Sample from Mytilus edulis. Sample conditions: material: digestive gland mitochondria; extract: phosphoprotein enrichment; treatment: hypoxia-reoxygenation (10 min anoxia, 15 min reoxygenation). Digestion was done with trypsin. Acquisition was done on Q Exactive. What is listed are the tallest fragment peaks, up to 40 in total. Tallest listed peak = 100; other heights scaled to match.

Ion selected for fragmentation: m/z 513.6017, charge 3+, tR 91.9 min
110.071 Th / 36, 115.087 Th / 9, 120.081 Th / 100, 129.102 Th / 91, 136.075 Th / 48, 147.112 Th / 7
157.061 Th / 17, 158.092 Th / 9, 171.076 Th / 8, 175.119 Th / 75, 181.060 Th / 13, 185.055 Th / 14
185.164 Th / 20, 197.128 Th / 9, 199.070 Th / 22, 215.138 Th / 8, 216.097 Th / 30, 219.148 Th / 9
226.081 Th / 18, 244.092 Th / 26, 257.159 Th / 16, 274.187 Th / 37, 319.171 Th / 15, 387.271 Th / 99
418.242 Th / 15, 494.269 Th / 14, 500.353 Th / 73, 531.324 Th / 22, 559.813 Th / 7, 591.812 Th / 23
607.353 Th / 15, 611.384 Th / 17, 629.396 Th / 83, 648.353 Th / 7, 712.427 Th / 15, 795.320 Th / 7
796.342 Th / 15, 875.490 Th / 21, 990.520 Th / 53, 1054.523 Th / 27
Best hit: NELKDYM(+15.99)ELLVR
ID confidence: very high
Runners-up: n/a
Mods: oxidation on M7
Chemical formula: C67H111N17O22S
Bonds covered: 8 of 11
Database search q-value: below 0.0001
Organism: Mytilus edulis
Observed mass: 1537.783 Da
Residues whose order the peaks leave open: N1-E2, D5-M7
Annotated peaks: immonium Y 136.075 | y1-NH3+ 158.092 | y1+ 175.119 | a2+ 216.097 | b2-H2O+ 226.081 | b2+ 244.092 | y2-NH3+ 257.159 | y2+ 274.187 | y3+ 387.271 | y4+ 500.353 | y9-CH4SO++ 559.813 | y9++ 591.812 | y5-H2O+ 611.384 | y5+ 629.396 | y10++ 648.353 | y8-CH4SO+ 990.520 | y8+ 1054.523